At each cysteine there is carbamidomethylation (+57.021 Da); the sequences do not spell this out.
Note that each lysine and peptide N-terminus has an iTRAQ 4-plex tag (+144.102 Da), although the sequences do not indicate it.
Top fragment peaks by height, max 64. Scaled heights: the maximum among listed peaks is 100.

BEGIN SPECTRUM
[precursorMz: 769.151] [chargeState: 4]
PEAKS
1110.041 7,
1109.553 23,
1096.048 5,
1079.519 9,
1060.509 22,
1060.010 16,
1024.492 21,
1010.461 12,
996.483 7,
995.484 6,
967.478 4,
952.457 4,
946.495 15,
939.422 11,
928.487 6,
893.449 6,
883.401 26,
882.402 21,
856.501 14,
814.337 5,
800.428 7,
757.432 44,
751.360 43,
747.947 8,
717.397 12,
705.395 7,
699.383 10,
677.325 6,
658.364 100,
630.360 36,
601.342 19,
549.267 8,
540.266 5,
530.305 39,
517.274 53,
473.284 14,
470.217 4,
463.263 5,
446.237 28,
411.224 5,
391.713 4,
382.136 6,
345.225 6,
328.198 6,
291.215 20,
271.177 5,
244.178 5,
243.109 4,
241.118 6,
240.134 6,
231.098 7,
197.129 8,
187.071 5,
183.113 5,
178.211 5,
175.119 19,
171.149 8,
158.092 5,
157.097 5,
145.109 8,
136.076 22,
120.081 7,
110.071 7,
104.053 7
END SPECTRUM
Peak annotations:
| m/z | ion |
|---|---|
| 175.12 | y1+ +R |
| 345.23 | y3+ +GL |
| 473.28 | y5+ +GA |
| 530.31 | y6+ +G |
| 601.34 | y7+ +A |
| 658.36 | y8+ +G |
| 757.43 | y9+ +V |
| 856.50 | y10+ +V |
| 244.18 | b1+ +V |
| 446.24 | b3+ +SD |
| 517.27 | b4+ +A |
| 630.36 | b5+ +I |
| 717.40 | b6+ +S |
| 946.50 | b8+ +TQ |
| 1109.55 | b9+ +Y |
| 893.45 | b15++ |
| 1024.49 | b17++ +FD |
| 1060.01 | b18++ +A |
| 158.09 | y1-NH3+ |
| 271.18 | y2-NH3+ |
| 328.20 | y3-NH3+ |
| 699.38 | b6-H2O+ |
| 800.43 | b7-H2O+ |
| 928.49 | b8-H2O+ |
| 157.10 | internal-VG |
| 187.07 | internal-DA |
| 197.13 | internal-PV |
| 243.11 | internal-GAGG |
| 382.14 | internal-DHE |
| 411.22 | internal-PVVD |
| 677.33 | internal-PVVDHE |
| 110.07 | H immonium |
| 120.08 | F immonium |
| 136.08 | Y immonium |
| 145.11 | intact tag |
| 1060.51 | b18++ isotope |
ID: VSDAISTQYPVVDHEFDAVVVGAGGAGLR
Probability: 99%
Other candidates: none close
PTMs: only the fixed ones
Molecular formula: C133[13C]3H213N36[15N]O44
Theoretical neutral mass: 3072.5638 Da
Explained intensity: 70%
Cleavages seen: 18 of 28
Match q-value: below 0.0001
Protein: Succinate dehydrogenase [ubiquinone] flavoprotein subunit, mitochondrial (Sdha, Q8K2B3)

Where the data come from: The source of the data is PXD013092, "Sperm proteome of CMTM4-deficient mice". The sample was prepared from Mus musculus. Sample details: material: sperm; itraq mix: Cmtm4 knockout and wild type. The protease here was trypsin. The mass spectrometer used for acquisition was Q Exactive.